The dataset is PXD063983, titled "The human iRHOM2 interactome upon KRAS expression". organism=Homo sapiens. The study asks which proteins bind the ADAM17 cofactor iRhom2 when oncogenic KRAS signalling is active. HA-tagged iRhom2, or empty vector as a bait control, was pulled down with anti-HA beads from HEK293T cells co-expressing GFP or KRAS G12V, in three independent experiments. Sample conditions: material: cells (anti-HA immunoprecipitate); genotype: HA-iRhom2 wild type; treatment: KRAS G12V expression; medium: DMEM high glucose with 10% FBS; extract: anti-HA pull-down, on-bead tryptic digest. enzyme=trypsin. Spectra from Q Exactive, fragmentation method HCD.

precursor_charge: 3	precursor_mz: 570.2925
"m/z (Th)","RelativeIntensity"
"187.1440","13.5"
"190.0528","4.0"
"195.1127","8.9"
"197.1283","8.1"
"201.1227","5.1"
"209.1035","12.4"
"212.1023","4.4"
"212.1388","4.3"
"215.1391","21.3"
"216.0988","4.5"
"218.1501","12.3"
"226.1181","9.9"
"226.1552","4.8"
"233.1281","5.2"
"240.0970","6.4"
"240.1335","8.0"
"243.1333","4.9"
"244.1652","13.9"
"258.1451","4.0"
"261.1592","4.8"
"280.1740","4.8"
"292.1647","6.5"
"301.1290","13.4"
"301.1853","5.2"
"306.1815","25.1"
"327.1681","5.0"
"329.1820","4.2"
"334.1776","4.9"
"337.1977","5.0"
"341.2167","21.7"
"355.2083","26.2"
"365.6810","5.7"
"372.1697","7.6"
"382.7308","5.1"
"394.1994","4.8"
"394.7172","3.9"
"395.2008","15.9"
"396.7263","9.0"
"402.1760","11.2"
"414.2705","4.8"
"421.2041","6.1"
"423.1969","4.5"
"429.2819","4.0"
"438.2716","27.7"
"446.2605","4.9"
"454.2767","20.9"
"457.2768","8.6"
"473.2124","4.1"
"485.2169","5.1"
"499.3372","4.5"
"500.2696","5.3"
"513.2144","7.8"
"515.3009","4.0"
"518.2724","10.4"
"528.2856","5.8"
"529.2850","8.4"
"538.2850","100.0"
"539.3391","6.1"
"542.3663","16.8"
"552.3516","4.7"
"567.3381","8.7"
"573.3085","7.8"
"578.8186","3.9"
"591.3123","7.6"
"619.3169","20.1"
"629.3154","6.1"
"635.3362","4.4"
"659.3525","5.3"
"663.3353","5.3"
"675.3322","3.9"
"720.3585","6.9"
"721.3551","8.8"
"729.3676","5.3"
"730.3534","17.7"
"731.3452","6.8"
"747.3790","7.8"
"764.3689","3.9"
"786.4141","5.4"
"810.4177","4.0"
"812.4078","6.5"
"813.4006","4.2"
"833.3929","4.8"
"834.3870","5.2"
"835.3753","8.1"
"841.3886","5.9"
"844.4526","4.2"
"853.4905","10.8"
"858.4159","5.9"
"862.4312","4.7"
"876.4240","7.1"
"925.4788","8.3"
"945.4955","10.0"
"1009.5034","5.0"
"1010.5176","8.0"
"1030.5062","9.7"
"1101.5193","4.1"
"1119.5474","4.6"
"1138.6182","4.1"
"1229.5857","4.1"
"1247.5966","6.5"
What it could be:
#1 [Carbamidomethyl]-LYKEELEQTYHAK (0.65)
#2 LYK[Carbamidomethyl]EELEQTYHAK (0.05)
Observed mass: 1707.856 Da
Annotated peaks (best match):
m/z 218.15: y2
m/z 355.21: y3
m/z 518.27: y4
m/z 619.32: y5
m/z 747.38: y6
m/z 876.42: y7
m/z 1247.60: y10
m/z 334.18: b2
m/z 591.31: b4
m/z 720.36: b5
m/z 201.12: y2-NH3
m/z 337.20: y3-H2O
m/z 729.37: y6-H2O
m/z 730.35: y6-NH3
m/z 365.68: y6-NH3²⁺
m/z 858.42: y7-H2O
m/z 1101.52: y9-NH3
m/z 1229.59: y10-H2O
m/z 573.31: b4-H2O
m/z 306.18: a2
m/z 372.17: internal YHA
m/z 402.18: internal TYH
m/z 473.21: internal TYHA
m/z 500.27: internal KEEL